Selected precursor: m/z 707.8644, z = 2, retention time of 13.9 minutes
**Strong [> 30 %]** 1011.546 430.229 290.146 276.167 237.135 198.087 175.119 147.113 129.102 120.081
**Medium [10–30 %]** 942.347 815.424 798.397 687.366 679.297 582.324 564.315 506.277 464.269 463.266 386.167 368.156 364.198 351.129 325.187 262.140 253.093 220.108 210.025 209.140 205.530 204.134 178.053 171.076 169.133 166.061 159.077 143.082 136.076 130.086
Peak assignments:
- y1-H2O, 129.102
- y1-NH3, 130.086
- y1, 147.113
- b3-H2O, 198.087
- y2, 204.134
- internal PVQ, 325.187
- b5-H2O, 386.167
- y4, 430.229
- y10 2+, 506.277
- internal PVQGSI, 582.324
- y7, 687.366
- y8-NH3, 798.397
- y8, 815.424
- y10, 1011.546
What it could be:
* GSASTPVQGSIPEGK, very likely, 90%
Elemental formula: C59H99N17O23
Calculated mass: 1413.7100 Da
Share of listed intensity explained: 44%
Bond coverage: 6 of 14
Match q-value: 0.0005
Protein: Arf-GAP domain and FG repeat-containing protein 2 (AGFG2, O95081)
Observed mass: 1413.714 Da
Order not shown by the fragments: G1-T5, P6-V7, G9-I11, P12-E13

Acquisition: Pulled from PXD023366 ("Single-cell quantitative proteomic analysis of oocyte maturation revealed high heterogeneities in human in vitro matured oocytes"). The analysed material came from Homo sapiens. Conditions of this sample: material: oocyte (single cell); time: germinal vesicle stage; treatment: none (immature). Digestion of the proteins employed trypsin. MS/MS on Q Exactive HF, fragmentation by HCD.